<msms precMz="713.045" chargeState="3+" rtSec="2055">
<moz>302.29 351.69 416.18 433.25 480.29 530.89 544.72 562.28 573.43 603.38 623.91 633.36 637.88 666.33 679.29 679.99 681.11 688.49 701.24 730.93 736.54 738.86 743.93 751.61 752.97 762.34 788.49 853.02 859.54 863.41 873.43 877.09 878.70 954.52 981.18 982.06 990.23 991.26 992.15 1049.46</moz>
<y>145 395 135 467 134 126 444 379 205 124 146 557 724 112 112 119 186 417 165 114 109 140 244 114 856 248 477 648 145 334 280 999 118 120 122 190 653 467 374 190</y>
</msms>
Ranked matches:
* (tmt)-K(tmt)DEQEGETEAEGK(tmt)	99%
PTMs: a TMT 6/10/11-plex tag on the N-terminus, a TMT 6/10/11-plex tag on K1 and a TMT 6/10/11-plex tag on K13
Molecular formula: C81[13C]12H152N19[15N]3O34
Theoretical neutral mass: 2136.1155 Da
Backbone bonds with an ion: 9 of 12
Source protein: Sodium/potassium/calcium exchanger 1 (Slc24a1, Q91WD8)
Position in protein: 787-799
Neutral mass: 2136.113 Da
Order taken from the database: K1-D2, E3-Q4, G12-K13
Assigned peaks: 433.25: y(2) | 562.28: y(3) | 633.36: y(4) | 762.34: y(5) | 863.41: y(6) | 1049.46: y(8) | 351.69: b(2)(2+) | 480.29: b(4)(2+) | 544.72: b(5)(2+) | 573.43: b(6)(2+) | 637.88: b(7)(2+) | 688.49: b(8)(2+) | 752.97: b(9)(2+) | 788.49: b(10)(2+) | 853.02: b(11)(2+) | 679.29: b(8)-18(2+) | 743.93: b(9)-18(2+) | 416.18: y(2)-17 or b(3)(2+)

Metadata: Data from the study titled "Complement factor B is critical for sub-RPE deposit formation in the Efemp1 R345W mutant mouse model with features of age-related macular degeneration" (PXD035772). The specimen is from Mus musculus. The enzyme used for digestion was trypsin. The fragmentation method was CID, and the measurements were made on Orbitrap Fusion Lumos. Fragment masses are of low resolution, good to about 0.5 m/z.